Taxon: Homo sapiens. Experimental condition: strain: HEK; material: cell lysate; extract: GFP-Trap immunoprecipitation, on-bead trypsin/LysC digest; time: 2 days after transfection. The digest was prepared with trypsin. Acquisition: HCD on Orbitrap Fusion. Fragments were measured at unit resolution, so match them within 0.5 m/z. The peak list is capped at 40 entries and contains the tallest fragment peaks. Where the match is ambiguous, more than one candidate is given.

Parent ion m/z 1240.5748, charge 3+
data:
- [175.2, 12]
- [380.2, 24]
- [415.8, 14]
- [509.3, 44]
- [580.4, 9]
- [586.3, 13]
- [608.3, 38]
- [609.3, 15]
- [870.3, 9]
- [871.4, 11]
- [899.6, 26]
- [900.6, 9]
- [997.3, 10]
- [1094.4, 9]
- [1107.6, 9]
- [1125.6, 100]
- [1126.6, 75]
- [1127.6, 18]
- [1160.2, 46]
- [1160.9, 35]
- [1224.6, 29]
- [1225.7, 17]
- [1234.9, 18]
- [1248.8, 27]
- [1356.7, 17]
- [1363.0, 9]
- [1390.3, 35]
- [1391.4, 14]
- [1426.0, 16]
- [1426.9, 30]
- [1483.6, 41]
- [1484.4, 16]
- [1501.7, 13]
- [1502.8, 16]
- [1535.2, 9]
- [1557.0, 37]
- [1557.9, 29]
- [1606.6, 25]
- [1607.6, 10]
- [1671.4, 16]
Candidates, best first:
  LEHEVFDAGEVFGIMQVEEVEEEEDEAAREVR | 0.90
PTMs: none | Calculated monoisotopic mass: 3718.6945 Da | Precursor mass error: +2.2 ppm | Explained intensity: 40% | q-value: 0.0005 | Source protein: Tubulin--tyrosine ligase-like protein 12 (TTLL12, Q14166) | Protein positions: 56-87 | Precursor neutral mass: 3718.703 Da | Residues the ladder does not order: L1-E2, G9-D25, E26-V31
Peaks accounted for:
| m/z | ion |
|---|---|
| 175.2 | y1+ |
| 380.2 | b3+ |
| 415.8 | y7++ |
| 509.3 | b4+ |
| 580.4 | a5+ |
| 608.3 | b5+ |
| 609.3 | b5+ isotope |
| 870.3 | b7+ |
| 1160.2 | y30+++ |
| 1234.9 | parent-H2O+++ |
| 1390.3 | y24++ |
| 1426.0 | y25++ |
| 1483.6 | y26++ |
| 1557.0 | y27++ |
| 1606.6 | y28++ |